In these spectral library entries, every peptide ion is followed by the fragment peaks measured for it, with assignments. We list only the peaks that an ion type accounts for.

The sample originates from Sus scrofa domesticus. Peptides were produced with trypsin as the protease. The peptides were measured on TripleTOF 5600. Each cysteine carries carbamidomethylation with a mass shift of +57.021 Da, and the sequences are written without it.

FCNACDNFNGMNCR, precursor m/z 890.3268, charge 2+
120.080 23 imm F
133.042 6 imm C(cam)
275.080 12 internal-CN
280.112 13 a2
308.107 38 b2
318.123 8 y2-17
335.150 15 y2
346.118 13 internal-CNA
422.149 21 b3
432.166 6 y3-17
449.192 26 y3
493.183 16 b4
580.230 8 y4
637.251 46 y5
734.261 7 y6-17
751.298 67 y6
881.330 8 precursor-18^2+
881.816 16 precursor-17^2+
882.285 5 b7
898.366 41 y7
995.375 9 y8-17
1012.413 57 y8
1110.401 12 y9-17
1127.433 40 y9
1270.448 10 y10-17
1287.463 100 y10
1358.493 40 y11
1455.513 18 y12-17
1472.549 48 y12
Certainty: high

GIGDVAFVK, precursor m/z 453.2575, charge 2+
120.080 6 imm F
129.103 3 y1-18
143.118 21 a2
171.113 5 b2
343.162 6 b4
393.248 4 y3
444.253 4 precursor-18^2+
464.288 6 y4
563.359 7 y5
678.379 5 y6
735.403 100 y7
Certainty: high

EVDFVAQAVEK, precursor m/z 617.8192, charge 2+
120.080 29 imm F
201.123 56 a2
229.120 14 b2
326.134 16 b3-18
446.263 23 y4
473.197 14 b4-18
574.318 14 y5
645.357 100 y6
744.422 43 y7
1006.524 20 y9
Certainty: high